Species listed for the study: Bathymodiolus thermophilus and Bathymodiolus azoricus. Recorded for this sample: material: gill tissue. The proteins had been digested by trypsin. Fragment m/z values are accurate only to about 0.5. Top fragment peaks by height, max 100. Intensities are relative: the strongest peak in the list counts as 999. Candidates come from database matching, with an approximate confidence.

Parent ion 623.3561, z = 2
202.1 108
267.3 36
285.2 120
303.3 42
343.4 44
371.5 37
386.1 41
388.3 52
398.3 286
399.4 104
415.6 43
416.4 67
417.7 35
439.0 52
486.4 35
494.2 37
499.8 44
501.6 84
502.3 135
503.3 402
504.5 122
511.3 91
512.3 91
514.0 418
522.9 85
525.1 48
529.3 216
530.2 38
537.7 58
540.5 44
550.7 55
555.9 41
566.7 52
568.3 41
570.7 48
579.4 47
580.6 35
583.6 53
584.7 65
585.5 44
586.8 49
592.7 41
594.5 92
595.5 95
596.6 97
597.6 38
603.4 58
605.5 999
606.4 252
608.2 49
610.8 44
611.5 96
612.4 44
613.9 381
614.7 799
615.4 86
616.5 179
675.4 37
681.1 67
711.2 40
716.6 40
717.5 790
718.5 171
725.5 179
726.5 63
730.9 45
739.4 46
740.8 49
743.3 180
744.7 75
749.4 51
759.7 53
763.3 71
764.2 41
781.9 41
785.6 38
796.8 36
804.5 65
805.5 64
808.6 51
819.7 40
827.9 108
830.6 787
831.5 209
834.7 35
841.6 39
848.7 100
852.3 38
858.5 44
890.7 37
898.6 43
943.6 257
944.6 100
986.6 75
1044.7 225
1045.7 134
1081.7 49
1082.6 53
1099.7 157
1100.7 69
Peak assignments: 503.3 = y4 | 616.5 = y5 | 717.5 = y6 | 830.6 = y7 | 943.6 = y8 | 1044.7 = y9 | 522.9 = y9++ | 202.1 = b2 | 303.3 = b3 | 529.3 = b5 | 858.5 = b8 | 986.6 = b9 | 1099.7 = b10 | 514.0 = y9-H2O++ | 285.2 = b3-H2O | 398.3 = b4-H2O | 511.3 = b5-H2O | 512.3 = b5-NH3 | 725.5 = b7-H2O | 1081.7 = b10-H2O | 1082.6 = b10-NH3 | 614.7 = prec-H2O++ | 399.4 = b4-H2O 13C | 504.5 = y4 13C | 530.2 = b5 13C | 718.5 = y6 13C | 831.5 = y7 13C | 944.6 = y8 13C | 1045.7 = y9 13C | 1100.7 = b10 13C
Top candidate: NSTLLTLDQIK (near certain)
Modifications: none
Chemical formula: C54H96N14O19
Error: +0.0 ppm
Explained intensity: 54%
Bond coverage: 9 of 10
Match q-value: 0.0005
Stretches of unproven order: N1-S2